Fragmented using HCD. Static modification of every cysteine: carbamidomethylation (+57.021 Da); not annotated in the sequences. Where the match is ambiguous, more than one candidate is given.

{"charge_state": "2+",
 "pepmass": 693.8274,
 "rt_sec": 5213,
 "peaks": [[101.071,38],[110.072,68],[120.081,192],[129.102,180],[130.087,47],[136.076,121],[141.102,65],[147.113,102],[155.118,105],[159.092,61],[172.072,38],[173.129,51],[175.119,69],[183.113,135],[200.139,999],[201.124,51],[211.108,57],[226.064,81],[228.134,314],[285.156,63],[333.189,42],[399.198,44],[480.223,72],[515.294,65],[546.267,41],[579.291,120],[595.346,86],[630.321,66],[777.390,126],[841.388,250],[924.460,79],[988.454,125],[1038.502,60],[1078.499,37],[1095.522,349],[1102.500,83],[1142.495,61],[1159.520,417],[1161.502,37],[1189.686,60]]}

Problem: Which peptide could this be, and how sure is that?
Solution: NIGNFFDVM[Oxidation]TGR, probability 99%

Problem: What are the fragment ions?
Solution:
Imm-F 120.08
internal-GN 172.07
y1 175.12
a2 200.14
b2-NH3 211.11
b2 228.13
b3 285.16
y3 333.19
b4 399.20
y4 480.22
y5-CH4SO 515.29
b5 546.27
y5 579.29
y6-CH4SO 630.32
y7-CH4SO 777.39
y7 841.39
y8-CH4SO 924.46
y8 988.45
y9-CH4SO 1038.50
y10-CH4SO 1095.52
y9 1102.50
y10-NH3 1142.50
y10 1159.52

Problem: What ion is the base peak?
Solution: m/z 200.139 = a2; the first 2 residues (NI), charge 1+, minus CO.

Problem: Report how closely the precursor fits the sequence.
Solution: Error in ppm: +0.3 (calculated m/z 693.8272).